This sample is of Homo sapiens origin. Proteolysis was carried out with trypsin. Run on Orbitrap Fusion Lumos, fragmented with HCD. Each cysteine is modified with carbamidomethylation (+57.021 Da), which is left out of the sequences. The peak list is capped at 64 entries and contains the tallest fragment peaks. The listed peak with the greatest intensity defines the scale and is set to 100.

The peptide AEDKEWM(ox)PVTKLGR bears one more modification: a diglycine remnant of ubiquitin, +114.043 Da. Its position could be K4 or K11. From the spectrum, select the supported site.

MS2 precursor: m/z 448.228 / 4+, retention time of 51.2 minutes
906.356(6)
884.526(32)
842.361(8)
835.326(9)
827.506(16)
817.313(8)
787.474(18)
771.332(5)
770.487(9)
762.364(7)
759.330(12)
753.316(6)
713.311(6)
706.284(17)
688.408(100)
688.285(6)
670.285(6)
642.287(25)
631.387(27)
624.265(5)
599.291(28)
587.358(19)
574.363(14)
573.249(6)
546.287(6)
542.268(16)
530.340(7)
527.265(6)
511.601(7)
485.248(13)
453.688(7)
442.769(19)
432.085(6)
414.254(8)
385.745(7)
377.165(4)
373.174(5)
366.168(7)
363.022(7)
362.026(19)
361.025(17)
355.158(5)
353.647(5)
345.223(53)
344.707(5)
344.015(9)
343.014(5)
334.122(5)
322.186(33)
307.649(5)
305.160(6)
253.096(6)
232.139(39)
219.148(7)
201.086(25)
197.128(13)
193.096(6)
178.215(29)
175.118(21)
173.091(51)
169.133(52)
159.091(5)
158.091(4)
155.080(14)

The modification is assigned to K11: AEDKEWM(ox)PVTK(gg)LGR. Fits K11, not K4: y4+ at 587.358, y5+ at 688.408 and y7+ at 884.526.

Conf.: 99%
Peak annotations: [(158.09, "y1-NH3+"), (159.09, "imm(W)"), (169.13, "internal-PV-CO"), (173.09, "a2+"), (175.12, "y1+"), (197.13, "internal-PV"), (201.09, "b2+"), (232.14, "y2+"), (334.12, "internal-WM(ox)"), (344.71, "y5++"), (345.22, "y3+"), (442.77, "y7++"), (453.69, "b7++"), (573.25, "b5+"), (587.36, "y4+"), (688.41, "y5+"), (759.33, "b6+"), (787.47, "y6+"), (842.36, "b7-CH4SO+"), (884.53, "y7+"), (906.36, "b7+")]